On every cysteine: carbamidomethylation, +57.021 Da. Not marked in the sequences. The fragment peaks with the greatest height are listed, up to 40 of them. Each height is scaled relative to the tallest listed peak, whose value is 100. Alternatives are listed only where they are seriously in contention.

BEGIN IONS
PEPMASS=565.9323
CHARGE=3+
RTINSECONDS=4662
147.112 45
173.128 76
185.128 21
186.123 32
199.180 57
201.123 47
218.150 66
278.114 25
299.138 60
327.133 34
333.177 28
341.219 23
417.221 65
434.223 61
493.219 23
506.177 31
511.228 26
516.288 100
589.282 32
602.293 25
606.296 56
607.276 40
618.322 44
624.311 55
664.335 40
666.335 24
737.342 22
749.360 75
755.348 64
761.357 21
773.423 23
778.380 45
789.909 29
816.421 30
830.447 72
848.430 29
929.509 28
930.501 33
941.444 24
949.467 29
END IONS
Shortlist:
- QSHASIMYNVMTDAK (prob. 99%)
Mods: none | Molecular formula: C71H114N20O24S2 | Calculated monoisotopic mass: 1694.7756 Da | Share of listed intensity explained: 42% | Measured neutral mass: 1694.775 Da | Order taken from the database: Q1-S5, V10-M11
Annotated peaks: y1 at 147.112; y2-17 at 201.123; y2 at 218.150; int(YN) at 278.114; y3 at 333.177; y4 at 434.223; b5-18 at 493.219; b5 at 511.228; b6-18 at 606.296; b6-17 at 607.276; b6 at 624.311; y6 at 664.335; b7-18 at 737.342; b7 at 755.348; y7-17 at 761.357; y7 at 778.380; y8 at 941.444
Probably mixed in: YYAPGTNVGGTVVGGQR, charge 3, m/z 565.95; its peaks: b2 at 327.133; y4 at 417.221; y5 at 516.288; y8 at 773.423; y9 at 830.447

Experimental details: The study tests whether the histone-fold protein Bd0055 is an abundant chromatin component in the predatory bacterium Bdellovibrio bacteriovorus. Label-free proteomics was done on whole cell extracts of attack-phase cells and on sucrose-gradient fractions (soluble top fraction versus nucleoid fraction) to measure protein abundance and nucleoid enrichment. This deposit holds whole cell extract runs and top-fraction runs, each in duplicate. Recorded for this sample: organism: Bdellovibrio bacteriovorus; material: cells; extract: whole cell extract; method: Q Exactive, HCD, 120 min gradient. The proteins had been digested by trypsin. Note that fragmentation was by HCD.